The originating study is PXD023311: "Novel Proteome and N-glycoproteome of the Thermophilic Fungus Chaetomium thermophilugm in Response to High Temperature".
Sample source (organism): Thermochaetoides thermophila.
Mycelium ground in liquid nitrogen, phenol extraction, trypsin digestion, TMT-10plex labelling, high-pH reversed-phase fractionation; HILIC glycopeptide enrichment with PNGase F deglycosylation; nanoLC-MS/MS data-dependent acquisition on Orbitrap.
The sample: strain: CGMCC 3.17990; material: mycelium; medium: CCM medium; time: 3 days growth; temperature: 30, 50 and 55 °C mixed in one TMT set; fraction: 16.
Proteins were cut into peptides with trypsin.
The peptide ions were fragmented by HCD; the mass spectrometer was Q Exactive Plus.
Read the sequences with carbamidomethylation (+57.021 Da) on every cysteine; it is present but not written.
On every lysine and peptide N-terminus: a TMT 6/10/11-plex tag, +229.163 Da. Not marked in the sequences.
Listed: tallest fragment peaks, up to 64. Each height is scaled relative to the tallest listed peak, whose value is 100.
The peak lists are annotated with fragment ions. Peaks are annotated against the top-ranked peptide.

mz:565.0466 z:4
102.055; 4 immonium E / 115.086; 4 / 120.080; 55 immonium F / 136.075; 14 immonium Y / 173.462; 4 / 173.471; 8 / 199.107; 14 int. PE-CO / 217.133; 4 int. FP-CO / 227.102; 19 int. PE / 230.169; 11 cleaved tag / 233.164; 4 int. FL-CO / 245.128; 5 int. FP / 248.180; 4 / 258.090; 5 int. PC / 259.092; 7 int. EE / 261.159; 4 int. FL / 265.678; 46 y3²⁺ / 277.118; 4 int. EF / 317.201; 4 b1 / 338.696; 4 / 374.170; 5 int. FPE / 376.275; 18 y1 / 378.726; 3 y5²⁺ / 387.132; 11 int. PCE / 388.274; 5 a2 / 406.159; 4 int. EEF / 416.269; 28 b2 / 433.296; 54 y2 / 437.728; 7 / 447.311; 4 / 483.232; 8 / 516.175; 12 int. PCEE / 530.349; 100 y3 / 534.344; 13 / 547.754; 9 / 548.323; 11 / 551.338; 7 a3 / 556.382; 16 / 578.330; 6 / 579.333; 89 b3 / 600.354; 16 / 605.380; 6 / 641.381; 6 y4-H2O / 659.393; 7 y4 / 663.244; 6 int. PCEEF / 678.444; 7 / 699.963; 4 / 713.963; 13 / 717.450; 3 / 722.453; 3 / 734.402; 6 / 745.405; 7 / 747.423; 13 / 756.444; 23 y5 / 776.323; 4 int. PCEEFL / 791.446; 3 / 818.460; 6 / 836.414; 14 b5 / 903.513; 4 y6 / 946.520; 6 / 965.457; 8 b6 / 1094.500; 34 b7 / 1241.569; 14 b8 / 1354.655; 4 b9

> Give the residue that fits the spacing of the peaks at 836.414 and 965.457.
The spacing of 129.043 matches glutamate (E), whose residue mass is 129.043.

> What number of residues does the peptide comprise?
Its length is 15 residues.

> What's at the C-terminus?
K = lysine.

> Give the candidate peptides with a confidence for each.
- SVYPCEEFLFPEPGK: 0.99

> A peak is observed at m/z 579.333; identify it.
m/z 579.333 is labelled b3, which refers to the first 3 residues (SVY), charge 1+.

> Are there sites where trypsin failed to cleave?
No.

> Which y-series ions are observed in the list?
y1, y2, y3, y4, y5 and y6.